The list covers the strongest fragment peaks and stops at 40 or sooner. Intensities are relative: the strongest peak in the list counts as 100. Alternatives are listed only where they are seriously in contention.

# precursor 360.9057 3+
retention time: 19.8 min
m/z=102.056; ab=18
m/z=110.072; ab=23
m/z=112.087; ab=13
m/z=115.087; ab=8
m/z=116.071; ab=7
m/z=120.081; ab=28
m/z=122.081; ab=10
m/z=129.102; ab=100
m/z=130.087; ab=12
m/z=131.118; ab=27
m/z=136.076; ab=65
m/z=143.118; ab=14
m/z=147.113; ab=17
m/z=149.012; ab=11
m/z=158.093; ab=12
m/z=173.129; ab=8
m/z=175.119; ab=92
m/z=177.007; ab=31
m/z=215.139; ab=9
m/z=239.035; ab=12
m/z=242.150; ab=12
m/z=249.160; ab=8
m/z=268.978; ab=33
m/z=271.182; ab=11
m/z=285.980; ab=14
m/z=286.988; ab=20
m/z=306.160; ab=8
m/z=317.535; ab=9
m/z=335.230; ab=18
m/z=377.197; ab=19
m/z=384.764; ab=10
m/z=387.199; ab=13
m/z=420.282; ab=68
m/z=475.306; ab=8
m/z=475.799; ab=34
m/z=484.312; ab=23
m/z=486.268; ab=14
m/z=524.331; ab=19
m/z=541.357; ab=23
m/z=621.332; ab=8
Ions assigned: 175.119 [y1 +R] | 541.357 [y4 +PLR] | 271.182 [y4++] | 335.230 [y5++ +K] | 384.764 [y6++ +V] | 420.282 [y7++ +A] | 484.312 [y8++ +Q] | 242.150 [b2 +LQ] | 158.093 [y1-NH3] | 524.331 [y4-NH3] | 475.799 [y8-NH3++] | 112.087 [immonium R-NH3]
Likeliest peptide: LQAVKPLRR
Assignment confidence: 0.99
Chemical formula: C48H89N17O11 | Calculated mass: 1079.6927 Da | Precursor mass error: +2.3 ppm | Matched intensity: 38% | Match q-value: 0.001 | Neutral mass: 1079.695 Da | Order not fixed by the main ion series: P6-R8

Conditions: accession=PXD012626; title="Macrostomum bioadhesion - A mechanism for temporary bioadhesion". The sample was taken from Macrostomum lignano. Recorded for this sample: strain: DV1. Digestion: trypsin. For these measurements the instrument was Q Exactive and fragmentation was done by HCD.